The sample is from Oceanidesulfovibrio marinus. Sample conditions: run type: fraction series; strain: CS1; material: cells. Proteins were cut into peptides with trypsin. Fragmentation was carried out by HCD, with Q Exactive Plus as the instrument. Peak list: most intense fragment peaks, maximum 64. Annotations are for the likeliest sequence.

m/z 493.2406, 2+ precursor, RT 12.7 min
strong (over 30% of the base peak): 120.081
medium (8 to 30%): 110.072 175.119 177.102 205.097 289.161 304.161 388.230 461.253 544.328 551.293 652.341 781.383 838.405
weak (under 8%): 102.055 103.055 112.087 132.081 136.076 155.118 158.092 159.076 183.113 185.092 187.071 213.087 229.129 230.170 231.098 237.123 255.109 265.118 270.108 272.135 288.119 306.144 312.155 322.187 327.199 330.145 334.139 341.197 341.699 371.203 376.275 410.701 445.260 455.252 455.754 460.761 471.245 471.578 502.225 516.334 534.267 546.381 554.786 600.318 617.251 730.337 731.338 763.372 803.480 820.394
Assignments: 175.12 y1, 289.16 y2, 388.23 y3, 551.29 y4, 652.34 y5, 781.38 y6, 838.41 y7, 205.10 b2, 334.14 b3, 158.09 y1-NH3, 272.14 y2-NH3, 371.20 y3-NH3, 534.27 y4-NH3, 763.37 y6-H2O, 820.39 y7-H2O, 410.70 y7-H2O^2+, 177.10 a2, 306.14 a3, 159.08 internal-GE-CO, 187.07 internal-GE, 213.09 internal-ET-H2O, 231.10 internal-ET, 237.12 internal-TY-CO, 265.12 internal-TY, 270.11 internal-GET-H2O, 288.12 internal-GET, 102.06 immonium E, 112.09 immonium R-NH3, 120.08 immonium F, 136.08 immonium Y
Candidate sequences:
#1 FGETYVNR (confidence 0.99)
Modified residues: none
Molecular formula: C44H64N12O14
Precursor mass error: +0.2 ppm
Share of listed intensity explained: 72%
Cleavages seen: 7 of 7
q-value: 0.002
Precursor neutral mass: 984.467 Da